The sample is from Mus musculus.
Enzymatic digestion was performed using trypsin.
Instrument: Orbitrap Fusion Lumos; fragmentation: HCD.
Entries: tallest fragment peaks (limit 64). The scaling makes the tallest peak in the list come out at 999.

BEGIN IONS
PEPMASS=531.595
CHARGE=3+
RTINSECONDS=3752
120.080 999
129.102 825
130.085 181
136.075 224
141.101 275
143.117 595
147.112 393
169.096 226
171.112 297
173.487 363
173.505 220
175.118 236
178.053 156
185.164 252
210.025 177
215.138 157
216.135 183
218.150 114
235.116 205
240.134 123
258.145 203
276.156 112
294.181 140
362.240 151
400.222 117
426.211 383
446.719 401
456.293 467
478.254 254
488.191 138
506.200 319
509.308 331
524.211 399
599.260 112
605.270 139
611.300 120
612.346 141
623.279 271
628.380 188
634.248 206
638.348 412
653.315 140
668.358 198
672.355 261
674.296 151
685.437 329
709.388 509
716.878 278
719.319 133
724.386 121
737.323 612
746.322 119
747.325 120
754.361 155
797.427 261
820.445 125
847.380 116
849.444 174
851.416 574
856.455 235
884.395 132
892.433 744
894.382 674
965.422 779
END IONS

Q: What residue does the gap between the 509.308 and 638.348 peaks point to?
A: For a gap of 129.040, the match is glutamate (E), with residue mass 129.043.

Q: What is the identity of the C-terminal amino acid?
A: That is lysine (K).

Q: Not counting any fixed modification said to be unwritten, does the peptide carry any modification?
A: No, there is none to report.

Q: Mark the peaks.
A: imm(F) = 120.080, y1-H2O+ = 129.102, y1-NH3+ = 130.085, y1+ = 147.112, b2+ = 235.116, y3+ = 362.240, b5-H2O+ = 506.200, y4+ = 509.308, b5+ = 524.211, b6-H2O+ = 605.270, b6+ = 623.279, y5+ = 638.348, y6+ = 709.388, b7-H2O+ = 719.319, b7+ = 737.323, y7+ = 856.455, b8+ = 884.395

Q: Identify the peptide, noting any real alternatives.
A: HPDSSVNFAEFSKK
Probability correct: 99%

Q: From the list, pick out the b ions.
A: b2, b5, b6, b7 and b8.